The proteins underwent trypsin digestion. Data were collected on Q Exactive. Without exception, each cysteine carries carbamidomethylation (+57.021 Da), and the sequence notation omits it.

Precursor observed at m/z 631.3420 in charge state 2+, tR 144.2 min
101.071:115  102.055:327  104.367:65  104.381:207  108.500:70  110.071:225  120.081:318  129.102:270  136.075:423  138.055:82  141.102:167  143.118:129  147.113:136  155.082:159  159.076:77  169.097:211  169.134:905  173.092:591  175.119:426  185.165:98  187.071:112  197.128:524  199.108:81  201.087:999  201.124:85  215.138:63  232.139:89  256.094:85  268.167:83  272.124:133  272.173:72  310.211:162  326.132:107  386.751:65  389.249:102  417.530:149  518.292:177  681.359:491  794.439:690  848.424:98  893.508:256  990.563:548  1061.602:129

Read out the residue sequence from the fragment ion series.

The precursor ion (m/z 631.3420, charge 2+) has a neutral mass of 1260.669 Da.

The y series goes from the C-terminus, and its starting value is water plus a proton (19.018):
y1 175.119: +156.101 = R
y3 389.249: +214.130 = a gap, perhaps L/I + T
y4 518.292: +129.043 = E
y5 681.359: +163.067 = Y
y6 794.439: +113.080 = L/I
y7 893.508: +99.069 = V
y8 990.563: +97.055 = P
y9 1061.602: +71.039 = A
Last y ion to whole peptide (MH+): 200.07 = a gap, perhaps A + E

b series, N-terminal residue first, counted from a proton (1.007):
b2 201.087: +200.080 = a gap, perhaps A + E
b3 272.124: +71.037 = A

Partial sequence: {200.080}APVLYE{214.130}R. L is written for L/I.

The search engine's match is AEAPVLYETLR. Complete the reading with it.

AE weighs 200.080, for the gap of 200.080.
TL weighs 214.132, for the gap of 214.130.
Peptide mass: 1260.671 Da (calculated).

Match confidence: very strong
What each peak is:
- b2, 201.09
- int. PV-CO, 169.13
- y6, 794.44
- a2, 173.09
- y8, 990.56
- int. PV, 197.13
- y5, 681.36
- y1, 175.12
- immonium Y, 136.08
- immonium E, 102.06
- y7, 893.51
- int. AP, 169.10
- y4, 518.29
- int. AP-CO, 141.10
- int. PVL, 310.21
- b3, 272.12
- y9, 1061.60
- y3, 389.25
- int. APV, 268.17
- int. TL, 215.14